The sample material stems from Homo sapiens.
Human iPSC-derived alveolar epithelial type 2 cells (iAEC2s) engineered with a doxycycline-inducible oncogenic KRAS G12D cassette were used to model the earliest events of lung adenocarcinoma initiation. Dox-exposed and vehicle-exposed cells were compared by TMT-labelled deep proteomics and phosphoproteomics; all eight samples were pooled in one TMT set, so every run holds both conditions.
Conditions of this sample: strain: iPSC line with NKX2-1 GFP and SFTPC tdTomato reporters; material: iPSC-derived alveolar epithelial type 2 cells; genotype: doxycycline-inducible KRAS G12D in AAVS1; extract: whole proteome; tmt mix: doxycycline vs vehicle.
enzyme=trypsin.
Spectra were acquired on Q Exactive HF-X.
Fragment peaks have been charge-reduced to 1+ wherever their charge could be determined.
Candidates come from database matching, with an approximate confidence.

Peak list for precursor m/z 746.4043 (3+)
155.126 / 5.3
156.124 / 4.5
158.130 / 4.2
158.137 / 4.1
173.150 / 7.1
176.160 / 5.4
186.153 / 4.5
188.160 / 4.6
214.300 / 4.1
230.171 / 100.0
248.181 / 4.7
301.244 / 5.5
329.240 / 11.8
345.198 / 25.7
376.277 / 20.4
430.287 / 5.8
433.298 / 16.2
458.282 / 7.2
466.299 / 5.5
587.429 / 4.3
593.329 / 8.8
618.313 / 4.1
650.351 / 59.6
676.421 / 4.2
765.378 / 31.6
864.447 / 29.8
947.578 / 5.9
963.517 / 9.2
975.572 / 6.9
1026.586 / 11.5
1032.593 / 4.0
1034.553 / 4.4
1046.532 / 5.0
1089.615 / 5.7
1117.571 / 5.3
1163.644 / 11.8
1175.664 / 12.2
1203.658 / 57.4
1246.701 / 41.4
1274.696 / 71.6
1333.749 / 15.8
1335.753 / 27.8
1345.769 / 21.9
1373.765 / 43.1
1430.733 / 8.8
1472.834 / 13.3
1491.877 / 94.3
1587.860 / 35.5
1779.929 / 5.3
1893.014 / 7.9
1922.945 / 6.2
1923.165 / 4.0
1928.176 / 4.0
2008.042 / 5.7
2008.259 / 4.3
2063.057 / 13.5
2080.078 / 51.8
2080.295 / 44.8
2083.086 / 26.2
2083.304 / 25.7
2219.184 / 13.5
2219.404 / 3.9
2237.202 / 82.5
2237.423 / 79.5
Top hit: [+229.1629]-DIC[+57.0215]K[+229.1629]GGNAVVDGC[+57.0215]GK[+229.1629] [0.99]
Modified residues: a TMT 6/10/11-plex tag on the N-terminus, carbamidomethylation on C3, a TMT 6/10/11-plex tag on K4, carbamidomethylation on C13 and a TMT 6/10/11-plex tag on K15
Mass error: -0.1 ppm
Bond coverage: 14 of 14
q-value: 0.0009
Protein match: Glutamate--cysteine ligase catalytic subunit (GCLC, P48506)
Location: 489-503
Taxon: Homo sapiens
Precursor neutral mass: 2236.191 Da
Residues the ladder does not order: none
Labelled peaks: intact tag (230.171); prec (2237.202); b8 (1274.696); y4 (650.351); b7 (1203.658); b9 (1373.765); a8 (1246.701); b11 (1587.860); y5 (765.378); y6 (864.447); b1 (345.198); a9 (1345.769); y1 (376.277); y2 (433.298); b10 (1472.834); a7 (1175.664); y7 (963.517); y3 (593.329); y14 (1893.014); b2 (458.282); b4 (975.572); a4 (947.578); a2 (430.287); b6 (1089.615); y13 (1779.929); y8 (1034.553); b3 (618.313); b5 (1032.593)